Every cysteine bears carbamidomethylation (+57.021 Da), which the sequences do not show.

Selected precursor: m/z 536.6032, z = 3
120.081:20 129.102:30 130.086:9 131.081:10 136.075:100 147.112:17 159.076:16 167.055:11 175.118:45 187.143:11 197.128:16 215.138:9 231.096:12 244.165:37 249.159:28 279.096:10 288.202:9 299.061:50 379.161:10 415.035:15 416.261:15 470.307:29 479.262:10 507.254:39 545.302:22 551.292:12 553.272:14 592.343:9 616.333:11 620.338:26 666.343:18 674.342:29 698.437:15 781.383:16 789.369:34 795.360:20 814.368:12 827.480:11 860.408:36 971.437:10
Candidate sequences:
1. KSGYAIQADEEQLR 99%
Chemical formula: C68H110N20O25; Calculated monoisotopic mass: 1606.7951 Da; Error: -4.6 ppm; Bonds covered: 9 of 13; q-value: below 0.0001; Source protein: Nuclear pore complex protein Nup54 (Nup54, Q8BTS4); Residues: 401-414; Protein's organism: Mus musculus; Neutral mass: 1606.788 Da
Fragment matches:
- y(1), 175.118
- y(2), 288.202
- y(3), 416.261
- y(4), 545.302
- y(5), 674.342
- y(6), 789.369
- y(7), 860.408
- b(5), 507.254
- b(6), 620.338
- y(8)-NH3, 971.437
- a(5), 479.262
- a(6), 592.343
- internal SGYA, 379.161
- Y immonium, 136.075

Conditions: The biological source of the sample is Mus musculus. Sample conditions: material: male germ cells; fraction: fraction 1. Digested with trypsin. Fragmentation by HCD; spectra measured on Q Exactive HF.